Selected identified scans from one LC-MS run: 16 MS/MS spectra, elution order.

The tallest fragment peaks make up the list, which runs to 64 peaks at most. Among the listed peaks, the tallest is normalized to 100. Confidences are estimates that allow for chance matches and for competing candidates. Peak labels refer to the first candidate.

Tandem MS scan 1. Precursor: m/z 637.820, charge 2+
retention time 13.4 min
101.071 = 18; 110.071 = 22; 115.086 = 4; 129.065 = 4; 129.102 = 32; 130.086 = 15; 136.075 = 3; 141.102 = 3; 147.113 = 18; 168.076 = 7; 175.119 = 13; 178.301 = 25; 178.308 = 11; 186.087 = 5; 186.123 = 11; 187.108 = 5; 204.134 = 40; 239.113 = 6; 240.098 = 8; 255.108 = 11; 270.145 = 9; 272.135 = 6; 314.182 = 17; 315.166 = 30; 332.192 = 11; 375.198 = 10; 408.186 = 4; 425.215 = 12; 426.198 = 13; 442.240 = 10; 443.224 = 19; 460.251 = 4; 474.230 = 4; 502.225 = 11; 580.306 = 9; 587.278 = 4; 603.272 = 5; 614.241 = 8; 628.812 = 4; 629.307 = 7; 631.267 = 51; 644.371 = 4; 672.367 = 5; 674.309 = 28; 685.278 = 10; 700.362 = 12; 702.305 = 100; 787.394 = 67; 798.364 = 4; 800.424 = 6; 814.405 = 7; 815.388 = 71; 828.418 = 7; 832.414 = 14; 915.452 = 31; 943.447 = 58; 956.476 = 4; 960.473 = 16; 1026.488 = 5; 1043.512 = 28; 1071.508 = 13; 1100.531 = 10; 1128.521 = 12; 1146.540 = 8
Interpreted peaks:
mz,ion
147.113,y(1) +K
204.134,y(2) +G
332.192,y(3) +Q
460.251,y(4) +Q
644.371,y(6) +AI
580.306,y(10)^2+
272.135,b(2) +DR
502.225,b(4) +TE
631.267,b(5) +E
702.305,b(6) +A
815.388,b(7) +I
943.447,b(8) +Q
1071.508,b(9) +Q
1128.521,b(10) +G
129.102,y(1)-H2O
130.086,y(1)-NH3
186.123,y(2)-H2O
187.108,y(2)-NH3
314.182,y(3)-H2O
315.166,y(3)-NH3
442.240,y(4)-H2O
443.224,y(4)-NH3
255.108,b(2)-NH3
614.241,b(5)-NH3
685.278,b(6)-NH3
798.364,b(7)-NH3
474.230,a(4)
603.272,a(5)
674.309,a(6)
787.394,a(7)
915.452,a(8)
1043.512,a(9)
1100.531,a(10)
628.812,parent-H2O^2+
629.307,parent-NH3^2+
186.087,int QG
101.071,Q immonium
Hits:
#1 DRTEEAIQQGK (99%)
Modifications: none

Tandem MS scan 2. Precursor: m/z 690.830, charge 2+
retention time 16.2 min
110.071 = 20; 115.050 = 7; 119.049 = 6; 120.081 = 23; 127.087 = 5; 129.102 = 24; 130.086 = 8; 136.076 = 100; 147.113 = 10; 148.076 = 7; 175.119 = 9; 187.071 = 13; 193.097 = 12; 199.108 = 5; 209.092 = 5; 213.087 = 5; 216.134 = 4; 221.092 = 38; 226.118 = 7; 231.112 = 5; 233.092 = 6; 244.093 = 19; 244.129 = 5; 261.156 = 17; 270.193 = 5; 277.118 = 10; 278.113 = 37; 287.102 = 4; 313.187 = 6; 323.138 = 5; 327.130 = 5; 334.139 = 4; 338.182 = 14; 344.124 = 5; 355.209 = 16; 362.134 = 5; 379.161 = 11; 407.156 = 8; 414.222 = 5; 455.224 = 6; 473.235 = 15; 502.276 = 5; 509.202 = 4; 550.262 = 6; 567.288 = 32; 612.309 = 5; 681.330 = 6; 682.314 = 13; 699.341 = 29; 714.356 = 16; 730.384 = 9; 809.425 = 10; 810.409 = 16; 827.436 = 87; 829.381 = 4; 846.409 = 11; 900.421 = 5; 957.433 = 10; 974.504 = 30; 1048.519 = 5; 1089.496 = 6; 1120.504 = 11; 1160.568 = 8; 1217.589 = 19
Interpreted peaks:
mz,ion
147.113,y(1) +K
261.156,y(2) +N
473.235,y(4) +PD
730.384,y(6) +TR
827.436,y(7) +P
414.222,y(7)^2+
974.504,y(8) +F
1160.568,y(10) +GE
1217.589,y(11) +G
221.092,b(2) +YG
278.113,b(3) +G
407.156,b(4) +E
1120.504,b(10)
129.102,y(1)-H2O
130.086,y(1)-NH3
244.129,y(2)-NH3
455.224,y(4)-H2O
612.309,y(5)-NH3
809.425,y(7)-H2O
810.409,y(7)-NH3
193.097,a(2)
379.161,a(4)
682.314,parent-NH3^2+
115.050,int GG
187.071,int GE
199.108,int PT
213.087,int PD
244.093,int GGE
277.118,int EF
327.130,int PDN
334.139,int GEF
355.209,int PTR
502.276,int FPTR
567.288,int PTRPD
681.330,int PTRPDN
120.081,F immonium
136.076,Y immonium
Hits:
#1 YGGEFPTRPDNK (99%)
Modifications: none

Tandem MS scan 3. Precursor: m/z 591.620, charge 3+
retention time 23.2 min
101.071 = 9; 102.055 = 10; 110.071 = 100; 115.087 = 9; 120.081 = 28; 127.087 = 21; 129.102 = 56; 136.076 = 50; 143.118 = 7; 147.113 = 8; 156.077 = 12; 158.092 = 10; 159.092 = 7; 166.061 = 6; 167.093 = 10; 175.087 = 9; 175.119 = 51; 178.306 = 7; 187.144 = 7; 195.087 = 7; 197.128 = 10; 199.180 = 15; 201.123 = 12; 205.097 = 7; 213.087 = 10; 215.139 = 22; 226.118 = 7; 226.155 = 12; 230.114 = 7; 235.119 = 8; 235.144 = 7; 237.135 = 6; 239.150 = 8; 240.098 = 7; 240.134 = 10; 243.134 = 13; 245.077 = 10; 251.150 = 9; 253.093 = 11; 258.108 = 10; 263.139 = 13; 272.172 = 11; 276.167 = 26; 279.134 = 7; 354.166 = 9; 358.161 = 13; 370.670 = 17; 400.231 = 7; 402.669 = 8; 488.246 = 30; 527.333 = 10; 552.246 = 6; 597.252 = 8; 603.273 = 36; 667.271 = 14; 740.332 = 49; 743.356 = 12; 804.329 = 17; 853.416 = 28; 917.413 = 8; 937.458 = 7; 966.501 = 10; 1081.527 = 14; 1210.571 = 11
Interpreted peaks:
mz,ion
175.119,y(1) +R
276.167,y(2) +T
552.246,y(4) +M(ox)E
667.271,y(5) +D
804.329,y(6) +H
402.669,y(6)^2+
917.413,y(7) +L
743.356,b(6)
158.092,y(1)-NH3
488.246,y(4)-CH4SO
603.273,y(5)-CH4SO
740.332,y(6)-CH4SO
370.670,y(6)-CH4SO^2+
853.416,y(7)-CH4SO
966.501,y(8)-CH4SO
1081.527,y(9)-CH4SO
1210.571,y(10)-CH4SO
239.150,b(2)-H2O
240.134,b(2)-NH3
120.081,b(2)-H2O^2+
358.161,int LED
101.071,Q immonium
102.055,E immonium
110.071,H immonium
Hits:
#1 KQELEDILHDM(ox)ETR (99%)
Modifications: oxidation on M11

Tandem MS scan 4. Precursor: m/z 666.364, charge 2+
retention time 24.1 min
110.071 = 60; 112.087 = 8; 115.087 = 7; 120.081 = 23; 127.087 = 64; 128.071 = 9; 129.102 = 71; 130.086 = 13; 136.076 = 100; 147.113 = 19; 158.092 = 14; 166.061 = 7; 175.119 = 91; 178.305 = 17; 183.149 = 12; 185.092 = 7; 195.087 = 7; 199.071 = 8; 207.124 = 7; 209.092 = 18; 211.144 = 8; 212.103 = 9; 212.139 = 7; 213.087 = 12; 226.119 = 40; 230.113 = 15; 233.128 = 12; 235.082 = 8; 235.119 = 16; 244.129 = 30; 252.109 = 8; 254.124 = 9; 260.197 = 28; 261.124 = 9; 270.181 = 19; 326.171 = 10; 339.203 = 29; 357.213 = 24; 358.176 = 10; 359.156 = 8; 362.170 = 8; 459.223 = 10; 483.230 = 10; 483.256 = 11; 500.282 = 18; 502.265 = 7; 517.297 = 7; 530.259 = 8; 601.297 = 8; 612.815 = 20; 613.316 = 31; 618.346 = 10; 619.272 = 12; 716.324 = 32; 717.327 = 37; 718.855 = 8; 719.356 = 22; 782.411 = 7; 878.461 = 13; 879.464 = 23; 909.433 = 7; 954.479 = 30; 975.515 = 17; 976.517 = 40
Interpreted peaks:
mz,ion
147.113,y(1) +K
260.197,y(2) +L
517.297,y(5) +AAD
618.346,y(6) +T
878.461,y(8) +PY
975.515,y(9) +P
244.129,b(2) +DK
357.213,b(3) +L
129.102,y(1)-H2O
130.086,y(1)-NH3
226.119,b(2)-H2O
339.203,b(3)-H2O
358.176,int PPY
359.156,int TAAD
362.170,int PYT
459.223,int PPYT
530.259,int PPYTA
601.297,int PPYTAA
619.272,int PYTAAD
136.076,Y immonium
Hits:
#1 DKLPPYTAADLK (99%)
Modifications: none

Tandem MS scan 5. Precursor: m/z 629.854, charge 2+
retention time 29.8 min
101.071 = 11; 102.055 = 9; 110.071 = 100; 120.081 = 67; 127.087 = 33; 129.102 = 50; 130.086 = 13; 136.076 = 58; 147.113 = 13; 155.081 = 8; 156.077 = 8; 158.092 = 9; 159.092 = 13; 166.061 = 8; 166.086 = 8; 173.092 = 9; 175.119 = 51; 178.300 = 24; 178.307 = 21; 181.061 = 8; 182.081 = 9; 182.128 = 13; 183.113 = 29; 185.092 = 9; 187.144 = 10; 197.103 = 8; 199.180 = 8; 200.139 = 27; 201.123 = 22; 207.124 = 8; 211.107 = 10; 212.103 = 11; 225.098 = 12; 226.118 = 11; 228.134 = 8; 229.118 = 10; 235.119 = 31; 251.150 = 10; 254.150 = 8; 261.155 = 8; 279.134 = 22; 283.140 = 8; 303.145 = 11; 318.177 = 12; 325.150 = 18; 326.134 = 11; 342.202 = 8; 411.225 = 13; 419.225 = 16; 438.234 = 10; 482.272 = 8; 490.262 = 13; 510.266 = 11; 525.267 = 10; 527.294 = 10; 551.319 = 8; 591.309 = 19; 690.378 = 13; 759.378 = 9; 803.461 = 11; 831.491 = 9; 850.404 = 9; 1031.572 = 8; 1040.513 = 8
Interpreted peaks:
mz,ion
147.113,y(1) +K
261.155,y(2) +N
318.177,y(3) +G
419.225,y(4) +T
490.262,y(5) +A
591.309,y(6) +T
690.378,y(7) +V
803.461,y(8) +L
1031.572,y(10) +DI
228.134,b(2) +QV
129.102,y(1)-H2O
130.086,y(1)-NH3
211.107,b(2)-NH3
325.150,b(3)-H2O
326.134,b(3)-NH3
438.234,b(4)-H2O
551.319,b(5)-H2O
101.071,a(1)
200.139,a(2)
342.202,int DIL
Hits:
#1 QVDILVTATGNK (99%)
Modifications: none

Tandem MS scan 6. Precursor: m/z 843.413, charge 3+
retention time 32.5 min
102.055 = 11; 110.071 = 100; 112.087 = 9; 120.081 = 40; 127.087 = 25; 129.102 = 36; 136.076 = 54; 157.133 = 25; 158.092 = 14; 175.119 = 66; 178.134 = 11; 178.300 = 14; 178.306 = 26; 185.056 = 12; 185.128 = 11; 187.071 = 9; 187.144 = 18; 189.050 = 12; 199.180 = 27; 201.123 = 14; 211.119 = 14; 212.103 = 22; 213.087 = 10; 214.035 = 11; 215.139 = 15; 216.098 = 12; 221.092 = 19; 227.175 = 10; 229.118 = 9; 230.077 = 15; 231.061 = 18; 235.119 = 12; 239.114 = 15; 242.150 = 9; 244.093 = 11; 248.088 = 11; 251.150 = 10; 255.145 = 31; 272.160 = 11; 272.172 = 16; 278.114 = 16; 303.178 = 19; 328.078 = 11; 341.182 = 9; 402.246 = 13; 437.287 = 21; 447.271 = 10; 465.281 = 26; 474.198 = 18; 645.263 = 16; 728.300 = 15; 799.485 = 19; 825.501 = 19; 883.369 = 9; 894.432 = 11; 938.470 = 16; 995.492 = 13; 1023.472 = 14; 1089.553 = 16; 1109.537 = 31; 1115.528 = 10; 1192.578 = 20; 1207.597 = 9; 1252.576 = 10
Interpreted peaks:
mz,ion
175.119,y(1) +R
894.432,y(7)
1023.472,y(8) +E
1207.597,y(10) +AL
185.128,b(2) +AL
158.092,y(1)-NH3
341.182,b(6)-H2O^2+
157.133,a(2)
102.055,E immonium
110.071,H immonium
112.087,R-NH3 immonium
120.081,F immonium
Hits:
#1 ALEQEKDHLQEALEEEEGFKR (90%)
Modifications: none

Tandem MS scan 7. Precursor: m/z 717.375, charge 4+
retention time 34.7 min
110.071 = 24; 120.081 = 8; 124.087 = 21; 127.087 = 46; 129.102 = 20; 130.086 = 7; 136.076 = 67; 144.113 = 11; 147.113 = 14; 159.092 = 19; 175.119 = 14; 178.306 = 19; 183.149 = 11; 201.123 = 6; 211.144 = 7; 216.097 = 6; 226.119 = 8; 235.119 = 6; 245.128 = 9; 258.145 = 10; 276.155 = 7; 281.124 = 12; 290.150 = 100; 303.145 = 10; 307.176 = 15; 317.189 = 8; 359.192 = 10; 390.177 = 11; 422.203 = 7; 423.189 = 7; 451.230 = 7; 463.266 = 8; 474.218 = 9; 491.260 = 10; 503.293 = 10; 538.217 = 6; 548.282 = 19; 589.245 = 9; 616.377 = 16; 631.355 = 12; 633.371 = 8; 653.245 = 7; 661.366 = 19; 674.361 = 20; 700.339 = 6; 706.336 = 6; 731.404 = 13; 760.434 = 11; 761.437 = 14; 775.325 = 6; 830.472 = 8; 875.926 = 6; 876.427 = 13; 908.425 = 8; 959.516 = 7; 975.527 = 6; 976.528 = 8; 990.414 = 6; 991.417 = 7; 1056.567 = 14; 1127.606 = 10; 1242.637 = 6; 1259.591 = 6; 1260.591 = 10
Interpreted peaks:
mz,ion
175.119,y(1) +R
503.293,y(4) +TNI
616.377,y(5) +I
731.404,y(6) +D
830.472,y(7) +V
959.516,y(8) +E
1056.567,y(9) +P
1127.606,y(10) +A
1242.637,y(11) +D
876.427,b(9)-NH3
110.071,H immonium
Hits:
#1 NSGPNNLVPQKPLHQDAPEVDITNIR (90%)
Modifications: none

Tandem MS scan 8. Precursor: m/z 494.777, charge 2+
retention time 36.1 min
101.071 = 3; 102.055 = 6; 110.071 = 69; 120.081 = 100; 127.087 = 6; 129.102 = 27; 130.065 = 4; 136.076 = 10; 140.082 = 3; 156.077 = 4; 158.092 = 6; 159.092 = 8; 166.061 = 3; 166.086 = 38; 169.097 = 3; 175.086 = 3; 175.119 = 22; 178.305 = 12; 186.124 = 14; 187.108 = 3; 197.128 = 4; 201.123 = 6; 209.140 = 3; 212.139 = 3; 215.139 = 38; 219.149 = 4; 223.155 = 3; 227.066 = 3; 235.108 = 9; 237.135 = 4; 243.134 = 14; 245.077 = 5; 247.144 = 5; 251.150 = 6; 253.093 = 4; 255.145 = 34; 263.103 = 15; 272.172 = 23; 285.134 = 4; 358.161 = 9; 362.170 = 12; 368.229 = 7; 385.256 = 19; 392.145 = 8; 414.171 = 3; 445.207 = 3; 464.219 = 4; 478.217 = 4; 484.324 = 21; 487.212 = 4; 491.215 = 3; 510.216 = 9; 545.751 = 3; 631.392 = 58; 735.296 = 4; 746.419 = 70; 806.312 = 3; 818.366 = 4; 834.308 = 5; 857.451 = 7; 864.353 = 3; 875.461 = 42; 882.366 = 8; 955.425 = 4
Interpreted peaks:
mz,ion
175.119,y(1) +R
272.172,y(2) +P
385.256,y(3) +L
484.324,y(4) +V
631.392,y(5) +F
746.419,y(6) +D
875.461,y(7) +E
243.134,b(2) +IE
358.161,b(3) +D
158.092,y(1)-NH3
255.145,y(2)-NH3
368.229,y(3)-NH3
857.451,y(7)-H2O
215.139,a(2)
219.149,int FV-CO
227.066,int ED-H2O
235.108,int DF-CO
245.077,int ED
247.144,int FV
263.103,int DF
362.170,int DFV
392.145,int EDF
491.215,int EDFV
102.055,E immonium
120.081,F immonium
Hits:
#1 IEDFVLPR (99%)
Modifications: none

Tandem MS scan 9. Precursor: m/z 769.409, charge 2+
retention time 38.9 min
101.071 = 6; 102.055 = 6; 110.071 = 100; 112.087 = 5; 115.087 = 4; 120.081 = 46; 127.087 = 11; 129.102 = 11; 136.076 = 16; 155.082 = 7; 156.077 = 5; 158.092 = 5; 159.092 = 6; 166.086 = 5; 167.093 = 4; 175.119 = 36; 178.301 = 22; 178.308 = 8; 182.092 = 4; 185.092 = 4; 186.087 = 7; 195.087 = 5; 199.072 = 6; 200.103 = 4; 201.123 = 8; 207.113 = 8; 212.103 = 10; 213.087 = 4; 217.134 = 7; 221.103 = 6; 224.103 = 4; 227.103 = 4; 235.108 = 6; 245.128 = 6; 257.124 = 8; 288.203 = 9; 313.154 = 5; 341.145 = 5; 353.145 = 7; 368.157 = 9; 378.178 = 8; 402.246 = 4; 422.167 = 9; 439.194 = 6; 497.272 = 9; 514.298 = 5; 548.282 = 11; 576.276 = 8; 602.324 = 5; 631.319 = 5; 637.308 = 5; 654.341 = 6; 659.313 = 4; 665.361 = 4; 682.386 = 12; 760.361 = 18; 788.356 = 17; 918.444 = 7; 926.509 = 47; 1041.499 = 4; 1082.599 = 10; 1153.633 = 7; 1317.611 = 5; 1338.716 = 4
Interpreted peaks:
mz,ion
175.119,y(1) +R
288.203,y(2) +I
514.298,y(4) +PE
682.386,y(6) +PA
926.509,y(8) +PF
1082.599,y(10) +GV
1153.633,y(11) +A
1338.716,y(13) +GQ
200.103,b(2) +QA
257.124,b(3) +G
158.092,y(1)-NH3
497.272,y(4)-NH3
665.361,y(6)-NH3
182.092,b(2)-H2O
368.157,b(4)-NH3
439.194,b(5)-NH3
101.071,a(1)
102.055,E immonium
112.087,R-NH3 immonium
120.081,F immonium
Hits:
#1 QAGQAGVPFPAPEIR (99%)
Modifications: none

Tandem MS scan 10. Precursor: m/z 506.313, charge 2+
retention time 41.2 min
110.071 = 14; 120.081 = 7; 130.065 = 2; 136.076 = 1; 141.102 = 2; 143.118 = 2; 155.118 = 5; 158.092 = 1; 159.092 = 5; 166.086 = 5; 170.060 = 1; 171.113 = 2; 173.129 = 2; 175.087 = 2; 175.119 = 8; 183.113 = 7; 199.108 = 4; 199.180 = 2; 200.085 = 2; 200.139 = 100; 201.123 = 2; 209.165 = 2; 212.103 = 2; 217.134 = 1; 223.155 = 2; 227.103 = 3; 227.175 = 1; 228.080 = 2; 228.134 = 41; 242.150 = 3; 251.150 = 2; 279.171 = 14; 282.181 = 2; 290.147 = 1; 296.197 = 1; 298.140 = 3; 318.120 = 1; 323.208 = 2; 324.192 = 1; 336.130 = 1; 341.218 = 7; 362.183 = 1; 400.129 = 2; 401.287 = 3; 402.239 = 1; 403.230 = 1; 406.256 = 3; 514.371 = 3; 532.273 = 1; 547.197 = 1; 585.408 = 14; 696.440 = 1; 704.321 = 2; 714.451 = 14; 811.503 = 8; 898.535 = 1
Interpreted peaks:
mz,ion
175.119,y(1) +R
401.287,y(3) +LL
514.371,y(4) +I
585.408,y(5) +A
714.451,y(6) +E
811.503,y(7) +P
406.256,y(7)^2+
898.535,y(8) +S
201.123,b(2) +LS
158.092,y(1)-NH3
696.440,y(6)-H2O
183.113,b(2)-H2O
173.129,a(2)
298.140,int PEA
Hits:
#1 LSPEAILLR (99%)
Modifications: none

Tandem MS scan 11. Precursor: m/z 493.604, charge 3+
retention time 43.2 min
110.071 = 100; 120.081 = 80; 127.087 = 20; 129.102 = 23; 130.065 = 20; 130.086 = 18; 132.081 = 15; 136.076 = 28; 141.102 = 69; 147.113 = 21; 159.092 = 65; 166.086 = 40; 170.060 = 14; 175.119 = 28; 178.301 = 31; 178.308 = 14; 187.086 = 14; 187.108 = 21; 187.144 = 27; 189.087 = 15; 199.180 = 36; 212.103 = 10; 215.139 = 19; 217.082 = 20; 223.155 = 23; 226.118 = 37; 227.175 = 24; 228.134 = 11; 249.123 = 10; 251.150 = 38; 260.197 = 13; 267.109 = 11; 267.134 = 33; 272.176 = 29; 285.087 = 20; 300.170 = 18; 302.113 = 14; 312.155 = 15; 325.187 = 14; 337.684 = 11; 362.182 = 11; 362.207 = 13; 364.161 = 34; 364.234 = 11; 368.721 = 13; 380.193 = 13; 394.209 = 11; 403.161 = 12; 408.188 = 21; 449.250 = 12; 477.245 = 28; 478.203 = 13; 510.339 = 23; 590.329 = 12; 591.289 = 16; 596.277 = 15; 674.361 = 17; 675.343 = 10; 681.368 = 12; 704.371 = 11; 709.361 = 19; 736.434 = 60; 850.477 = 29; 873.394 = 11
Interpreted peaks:
mz,ion
147.113,y(1) +K
260.197,y(2) +L
187.144,y(3)^2+ +I
510.339,y(4) +H
736.434,y(6) +PE
368.721,y(6)^2+
850.477,y(7) +N
300.170,b(2) +IW
129.102,y(1)-H2O
130.086,y(1)-NH3
674.361,y(11)-H2O^2+
272.176,a(2)
325.187,int INP
362.182,int EHI-H2O
364.161,int PEH
364.234,int HIL
380.193,int EHI
403.161,int WDT
477.245,int PEHI
478.203,int NPEH
590.329,int PEHIL
110.071,H immonium
159.092,W immonium
Hits:
#1 IWDTINPEHILK (99%)
Modifications: none

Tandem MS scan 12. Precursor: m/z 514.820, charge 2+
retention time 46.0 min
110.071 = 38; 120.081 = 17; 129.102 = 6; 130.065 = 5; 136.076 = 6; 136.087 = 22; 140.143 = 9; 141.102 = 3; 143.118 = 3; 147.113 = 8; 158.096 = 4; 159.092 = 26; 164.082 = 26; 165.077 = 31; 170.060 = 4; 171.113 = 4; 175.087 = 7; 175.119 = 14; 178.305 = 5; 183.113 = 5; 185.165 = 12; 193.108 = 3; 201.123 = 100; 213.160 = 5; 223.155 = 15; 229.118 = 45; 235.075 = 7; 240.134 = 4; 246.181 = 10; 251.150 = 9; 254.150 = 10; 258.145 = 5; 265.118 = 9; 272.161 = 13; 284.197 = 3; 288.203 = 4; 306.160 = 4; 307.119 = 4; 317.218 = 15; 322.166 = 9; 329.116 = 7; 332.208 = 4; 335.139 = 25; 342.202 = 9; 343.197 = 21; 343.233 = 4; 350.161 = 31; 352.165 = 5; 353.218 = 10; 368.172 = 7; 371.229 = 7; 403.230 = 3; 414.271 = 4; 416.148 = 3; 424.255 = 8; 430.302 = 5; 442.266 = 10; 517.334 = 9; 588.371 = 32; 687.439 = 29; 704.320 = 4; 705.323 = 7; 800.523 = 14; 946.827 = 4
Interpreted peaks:
mz,ion
147.113,y(1) +K
246.181,y(2) +V
317.218,y(3) +A
430.302,y(4) +I
517.334,y(5) +S
588.371,y(6) +A
687.439,y(7) +V
800.523,y(8) +L
229.118,b(2) +DL
342.202,b(3) +L
129.102,y(1)-H2O
201.123,a(2)
240.134,int VAS-H2O
254.150,int ASI-H2O
258.145,int VAS
272.161,int ASI
284.197,int LVA
343.197,int ASIA
371.229,int LVAS
Hits:
#1 DLLVASIAVK (99%)
Modifications: none

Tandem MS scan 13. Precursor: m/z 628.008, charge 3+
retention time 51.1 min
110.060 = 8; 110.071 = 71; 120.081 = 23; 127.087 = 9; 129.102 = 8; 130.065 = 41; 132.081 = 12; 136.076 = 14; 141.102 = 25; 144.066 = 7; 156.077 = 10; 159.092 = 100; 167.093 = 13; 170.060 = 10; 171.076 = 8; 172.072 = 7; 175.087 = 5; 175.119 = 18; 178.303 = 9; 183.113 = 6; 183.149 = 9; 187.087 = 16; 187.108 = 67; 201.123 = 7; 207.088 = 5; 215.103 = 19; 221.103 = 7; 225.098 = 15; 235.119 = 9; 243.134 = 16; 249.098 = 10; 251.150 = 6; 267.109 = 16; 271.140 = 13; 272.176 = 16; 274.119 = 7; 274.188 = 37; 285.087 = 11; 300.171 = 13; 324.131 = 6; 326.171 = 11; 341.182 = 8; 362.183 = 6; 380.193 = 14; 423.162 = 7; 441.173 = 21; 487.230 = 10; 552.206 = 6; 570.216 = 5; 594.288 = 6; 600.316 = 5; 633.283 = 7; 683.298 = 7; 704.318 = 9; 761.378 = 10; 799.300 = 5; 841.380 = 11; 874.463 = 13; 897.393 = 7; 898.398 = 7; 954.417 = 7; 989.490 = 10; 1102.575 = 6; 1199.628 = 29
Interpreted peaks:
mz,ion
175.119,y(1) +R
274.188,y(2) +V
633.283,y(5) +EDD
761.378,y(6) +K
874.463,y(7) +I
989.490,y(8) +D
1102.575,y(9) +L
1199.628,y(10) +P
600.316,y(10)^2+
300.171,b(2) +LW
272.176,a(2)
271.140,int VGN
326.171,int PLD
159.092,W immonium
Hits:
#1 LWVGNLPLDIKEDDVR (98%)
Modifications: none

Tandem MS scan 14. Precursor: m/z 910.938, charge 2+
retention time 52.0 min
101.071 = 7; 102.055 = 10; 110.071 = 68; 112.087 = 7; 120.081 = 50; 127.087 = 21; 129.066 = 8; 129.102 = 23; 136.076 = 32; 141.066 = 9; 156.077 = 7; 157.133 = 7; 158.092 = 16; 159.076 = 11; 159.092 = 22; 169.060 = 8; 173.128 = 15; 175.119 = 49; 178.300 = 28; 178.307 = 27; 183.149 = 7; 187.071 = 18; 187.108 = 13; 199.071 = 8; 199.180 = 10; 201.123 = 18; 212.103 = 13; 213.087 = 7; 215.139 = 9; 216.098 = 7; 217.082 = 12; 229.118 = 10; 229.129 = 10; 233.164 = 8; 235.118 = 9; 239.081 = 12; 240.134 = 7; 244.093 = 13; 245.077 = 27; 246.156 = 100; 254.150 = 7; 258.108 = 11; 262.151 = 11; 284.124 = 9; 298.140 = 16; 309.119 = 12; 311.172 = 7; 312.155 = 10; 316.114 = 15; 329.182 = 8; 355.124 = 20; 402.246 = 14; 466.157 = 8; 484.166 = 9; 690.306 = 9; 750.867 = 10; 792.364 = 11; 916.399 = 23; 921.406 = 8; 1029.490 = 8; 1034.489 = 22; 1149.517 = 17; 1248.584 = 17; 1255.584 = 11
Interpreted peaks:
mz,ion
175.119,y(1) +R
262.151,y(2) +S
792.364,y(6)
921.406,y(7) +E
1034.489,y(8) +L
1149.517,y(9) +D
1248.584,y(10) +V
159.076,b(2) +AS
158.092,y(1)-NH3
141.066,b(2)-H2O
240.134,b(3)-H2O
101.071,Q immonium
102.055,E immonium
112.087,R-NH3 immonium
159.092,W immonium
Hits:
#1 ASVDSLVDLEWSQESR (99%)
Modifications: none

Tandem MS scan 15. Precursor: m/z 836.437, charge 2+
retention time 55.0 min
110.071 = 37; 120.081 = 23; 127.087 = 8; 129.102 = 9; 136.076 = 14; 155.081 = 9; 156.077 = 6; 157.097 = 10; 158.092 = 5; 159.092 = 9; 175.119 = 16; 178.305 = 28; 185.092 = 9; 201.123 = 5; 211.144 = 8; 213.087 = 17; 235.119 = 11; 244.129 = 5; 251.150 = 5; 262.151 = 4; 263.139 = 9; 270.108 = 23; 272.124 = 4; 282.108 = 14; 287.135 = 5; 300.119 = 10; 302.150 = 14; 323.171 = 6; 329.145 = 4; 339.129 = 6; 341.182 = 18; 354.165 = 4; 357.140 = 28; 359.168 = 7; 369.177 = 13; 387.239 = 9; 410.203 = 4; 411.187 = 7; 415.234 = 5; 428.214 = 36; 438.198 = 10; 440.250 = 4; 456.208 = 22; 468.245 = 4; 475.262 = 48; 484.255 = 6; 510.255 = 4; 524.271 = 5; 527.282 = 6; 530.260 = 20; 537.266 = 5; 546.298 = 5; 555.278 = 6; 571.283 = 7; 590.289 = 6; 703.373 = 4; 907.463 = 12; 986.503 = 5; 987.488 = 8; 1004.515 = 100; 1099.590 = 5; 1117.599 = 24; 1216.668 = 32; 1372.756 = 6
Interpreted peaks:
mz,ion
175.119,y(1) +R
262.151,y(2) +S
475.262,y(4) +VN
590.289,y(5) +D
703.373,y(6) +I
907.463,y(8) +GF
1004.515,y(9) +P
1117.599,y(10) +L
1216.668,y(11) +V
1372.756,y(13) +GV
185.092,b(2) +SP
300.119,b(3) +D
357.140,b(4) +G
456.208,b(5) +V
555.278,b(6) +V
158.092,y(1)-NH3
359.168,y(3)-NH3
986.503,y(9)-H2O
987.488,y(9)-NH3
1099.590,y(10)-H2O
282.108,b(3)-H2O
339.129,b(4)-H2O
438.198,b(5)-H2O
537.266,b(6)-H2O
157.097,a(2)
272.124,a(3)
329.145,a(4)
428.214,a(5)
527.282,a(6)
127.087,int PG-CO
155.081,int PG
211.144,int LP
213.087,int PD
270.108,int PDG
302.150,int PGF
369.177,int PDGV
415.234,int LPGF
468.245,int PDGVV
530.260,int PGFID
120.081,F immonium
Hits:
#1 SPDGVVLPGFIDVNSR (99%)
Modifications: none

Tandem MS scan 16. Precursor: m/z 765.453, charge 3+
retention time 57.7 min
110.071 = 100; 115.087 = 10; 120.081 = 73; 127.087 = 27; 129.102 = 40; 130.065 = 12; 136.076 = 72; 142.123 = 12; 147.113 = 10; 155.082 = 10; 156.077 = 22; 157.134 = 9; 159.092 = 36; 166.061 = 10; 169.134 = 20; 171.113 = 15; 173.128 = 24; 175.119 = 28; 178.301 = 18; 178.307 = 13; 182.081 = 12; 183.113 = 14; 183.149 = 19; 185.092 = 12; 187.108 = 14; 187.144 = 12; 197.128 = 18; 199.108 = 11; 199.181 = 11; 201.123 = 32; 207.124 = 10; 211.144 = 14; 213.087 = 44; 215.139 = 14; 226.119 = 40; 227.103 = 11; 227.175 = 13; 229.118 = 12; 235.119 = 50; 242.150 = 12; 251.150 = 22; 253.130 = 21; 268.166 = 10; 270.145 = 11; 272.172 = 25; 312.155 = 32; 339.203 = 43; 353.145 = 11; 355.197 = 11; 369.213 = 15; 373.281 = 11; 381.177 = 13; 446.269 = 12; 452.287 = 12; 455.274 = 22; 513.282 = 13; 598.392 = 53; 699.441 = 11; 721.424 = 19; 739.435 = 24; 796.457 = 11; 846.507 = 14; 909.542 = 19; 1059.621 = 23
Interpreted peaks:
mz,ion
147.113,y(1) +K
373.281,y(3) +LL
187.144,y(3)^2+
598.392,y(5) +PQ
699.441,y(6) +T
846.507,y(7) +F
1059.621,y(10) +GGV
739.435,b(7)
909.542,b(9) +IG
455.274,b(9)^2+
129.102,y(1)-H2O
721.424,b(7)-H2O
446.269,b(9)-H2O^2+
215.139,a(2)
242.150,int IGA
270.145,int PTA
339.203,int PQL
369.213,int PTAV
452.287,int PQLL
120.081,F immonium
Hits:
#1 ELKPTAVIGAAAIGGVFTPQLLK (90%)
Modifications: none

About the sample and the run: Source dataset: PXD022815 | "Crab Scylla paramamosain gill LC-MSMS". Sample from Scylla paramamosain. Proteolysis was carried out with trypsin. Instrument used: Orbitrap Fusion Lumos. Fragmentation used: HCD.